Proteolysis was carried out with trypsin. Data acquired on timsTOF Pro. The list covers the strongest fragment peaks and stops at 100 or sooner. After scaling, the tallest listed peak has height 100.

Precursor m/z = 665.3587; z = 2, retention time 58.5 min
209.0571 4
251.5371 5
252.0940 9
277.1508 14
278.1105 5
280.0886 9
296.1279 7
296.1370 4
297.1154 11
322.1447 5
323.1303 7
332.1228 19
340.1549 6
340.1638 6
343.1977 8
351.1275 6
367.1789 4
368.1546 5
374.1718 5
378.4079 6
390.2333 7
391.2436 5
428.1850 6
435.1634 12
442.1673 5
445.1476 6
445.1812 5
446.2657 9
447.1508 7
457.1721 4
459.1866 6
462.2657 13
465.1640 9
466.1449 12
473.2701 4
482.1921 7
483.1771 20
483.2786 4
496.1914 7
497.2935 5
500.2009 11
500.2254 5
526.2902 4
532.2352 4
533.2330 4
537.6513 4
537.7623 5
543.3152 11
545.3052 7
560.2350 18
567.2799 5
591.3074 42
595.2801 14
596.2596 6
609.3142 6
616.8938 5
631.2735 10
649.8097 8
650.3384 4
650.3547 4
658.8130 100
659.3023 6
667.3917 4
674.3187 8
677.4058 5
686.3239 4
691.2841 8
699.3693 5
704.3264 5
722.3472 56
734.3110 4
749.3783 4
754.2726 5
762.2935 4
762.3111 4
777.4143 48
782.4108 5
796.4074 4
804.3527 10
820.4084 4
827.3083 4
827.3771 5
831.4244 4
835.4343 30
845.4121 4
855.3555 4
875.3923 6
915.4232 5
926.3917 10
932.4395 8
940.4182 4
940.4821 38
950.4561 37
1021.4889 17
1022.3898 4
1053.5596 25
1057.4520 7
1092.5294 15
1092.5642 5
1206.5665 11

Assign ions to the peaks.
y4 (446.2657), y5 (543.3152), y7 (777.4143), y8 (940.4821), y9 (1053.5596), b2 (277.1508), b3 (390.2333), y5-NH3 (526.2902)

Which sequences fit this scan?
#1 IYIYSFPGLTR [99%]

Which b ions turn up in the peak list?
b2 and b3.

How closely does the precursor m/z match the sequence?
m/z calculated: 665.3637. Resulting error: -7.5 ppm.

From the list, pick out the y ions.
y4, y5, y7, y8 and y9.